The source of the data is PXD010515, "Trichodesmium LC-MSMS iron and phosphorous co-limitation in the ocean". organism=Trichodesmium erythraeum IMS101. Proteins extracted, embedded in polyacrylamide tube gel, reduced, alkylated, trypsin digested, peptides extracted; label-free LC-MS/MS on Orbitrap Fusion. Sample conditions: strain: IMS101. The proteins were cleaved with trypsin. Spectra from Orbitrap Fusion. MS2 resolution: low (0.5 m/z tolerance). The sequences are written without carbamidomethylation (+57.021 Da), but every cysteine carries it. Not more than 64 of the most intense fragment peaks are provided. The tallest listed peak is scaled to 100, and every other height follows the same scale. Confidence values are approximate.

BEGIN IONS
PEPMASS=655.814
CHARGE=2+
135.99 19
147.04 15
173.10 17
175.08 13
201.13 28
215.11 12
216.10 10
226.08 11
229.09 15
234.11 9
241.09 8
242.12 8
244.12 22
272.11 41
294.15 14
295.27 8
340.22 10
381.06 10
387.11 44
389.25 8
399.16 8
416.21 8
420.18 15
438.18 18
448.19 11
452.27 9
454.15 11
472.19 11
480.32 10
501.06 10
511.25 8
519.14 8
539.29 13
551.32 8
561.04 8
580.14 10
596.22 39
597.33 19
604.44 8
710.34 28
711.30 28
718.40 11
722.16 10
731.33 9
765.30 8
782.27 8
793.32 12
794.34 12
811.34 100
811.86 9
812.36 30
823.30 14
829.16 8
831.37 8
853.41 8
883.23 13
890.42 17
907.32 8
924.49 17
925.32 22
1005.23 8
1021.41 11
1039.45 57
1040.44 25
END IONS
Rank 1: DGVDITNGTGSFK (99%)
Modifications: none | Calculated mass: 1309.6150 Da | Bond coverage: 11 of 12 | Taxon: Trichodesmium erythraeum
Peak labels: y(1) = 147.04; b(2) = 173.10; a(3) = 244.12; b(3) = 272.11; y(2) = 294.15; y(3) = 381.06; b(4) = 387.11; y(4)-H2O = 420.18; y(4) = 438.18; a(5) = 472.19; y(5) = 539.29; y(6) = 596.22; y(6) isotope = 597.33; y(7) = 710.34; y(8)-H2O = 793.32; y(8) = 811.34; y(9)-NH3 = 907.32; y(9) = 924.49; y(10)-H2O = 1021.41; y(10) = 1039.45; y(10) isotope = 1040.44